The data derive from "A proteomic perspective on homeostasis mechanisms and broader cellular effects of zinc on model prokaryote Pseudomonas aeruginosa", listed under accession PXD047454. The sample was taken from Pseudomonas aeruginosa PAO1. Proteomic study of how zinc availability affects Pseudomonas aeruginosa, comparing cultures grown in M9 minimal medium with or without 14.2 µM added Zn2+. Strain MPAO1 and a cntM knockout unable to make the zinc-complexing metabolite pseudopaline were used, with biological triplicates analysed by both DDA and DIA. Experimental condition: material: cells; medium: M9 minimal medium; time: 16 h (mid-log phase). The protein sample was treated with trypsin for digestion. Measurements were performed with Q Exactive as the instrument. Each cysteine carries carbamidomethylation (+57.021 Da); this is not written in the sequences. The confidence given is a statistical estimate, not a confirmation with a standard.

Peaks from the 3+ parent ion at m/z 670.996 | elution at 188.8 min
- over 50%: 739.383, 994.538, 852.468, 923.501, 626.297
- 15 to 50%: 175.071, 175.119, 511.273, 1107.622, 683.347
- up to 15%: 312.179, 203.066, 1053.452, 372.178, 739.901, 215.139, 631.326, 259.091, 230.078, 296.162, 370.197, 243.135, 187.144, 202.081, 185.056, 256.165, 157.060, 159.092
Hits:
1. DSNDTLEELAAILDQAHR (prob. 0.99)
Theoretical neutral mass: 2009.9654 Da | Explained intensity: 94% | Bonds covered: 12 of 17 | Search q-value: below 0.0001 | Source protein: MBL fold metallo-hydrolase (PA3614, Q9HY12) | Position in protein: 223-240 | Protein's organism: Pseudomonas aeruginosa | Measured neutral mass: 2009.966 Da | Stretches of unproven order: D1-S2, N3-T5, Q15-A16
Fragment assignments:
175.119	y1 +R
312.179	y2 +H
511.273	y4 +QA
626.297	y5 +D
739.383	y6 +L
370.197	y6++
852.468	y7 +I
923.501	y8 +A
994.538	y9 +A
1107.622	y10 +L
683.347	y12++ +EE
739.901	y13++ +L
203.066	b2 +DS
185.056	b2-H2O
175.071	a2
187.144	TL-CO internal
202.081	SN internal
215.139	TL internal
230.078	ND internal
243.135	LE internal
256.165	LAA internal
259.091	EE internal
372.178	LEE internal